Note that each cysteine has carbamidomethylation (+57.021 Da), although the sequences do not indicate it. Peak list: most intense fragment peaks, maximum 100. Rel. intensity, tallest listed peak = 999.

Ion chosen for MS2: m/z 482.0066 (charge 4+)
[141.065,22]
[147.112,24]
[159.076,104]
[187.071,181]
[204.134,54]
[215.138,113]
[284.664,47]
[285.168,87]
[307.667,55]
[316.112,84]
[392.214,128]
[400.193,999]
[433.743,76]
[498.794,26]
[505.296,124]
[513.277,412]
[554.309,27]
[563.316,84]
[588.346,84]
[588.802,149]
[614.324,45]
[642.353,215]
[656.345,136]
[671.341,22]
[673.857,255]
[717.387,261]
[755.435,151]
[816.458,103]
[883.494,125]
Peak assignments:
y1 +K 147.112
y2 +G 204.134
y4 +ST 392.214
y5 +L 505.296
y6 +H 642.353
y7 +L 755.435
y8 +Q 883.494
y9²⁺ +I 498.794
y10²⁺ +E 563.316
y12²⁺ +GE 656.345
b2 +RQ 285.168
b3 +D 400.193
b4 +L 513.277
b5 +T 614.324
b5²⁺ 307.667
b6 +G 671.341
y8-NH3²⁺ 433.743
y10-H2O²⁺ 554.309
int TG-H2O 141.065
int TG 159.076
int GE 187.071
int LT 215.138
int GEE 316.112
Plausible peptides:
* RQDLTGEEIQLHLSTGK (confidence 0.99)
Precursor error: -2.1 ppm | Intensity explained: 79% | Protein: Recombination-associated protein RdgC (rdgC, Q88M72) | Location: 211-227 | Organism: Pseudomonas putida | Measured neutral mass: 1923.997 Da

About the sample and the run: Biological source: Pseudomonas putida KT2440. Conditions of this sample: strain: PaW85 (KT2440 isogenic); material: whole cells; genotype: rluA deletion; medium: M9 glucose + casamino acids; time: mid-log phase. Digestion was done with trypsin. Instrument for these spectra: LTQ Orbitrap XL.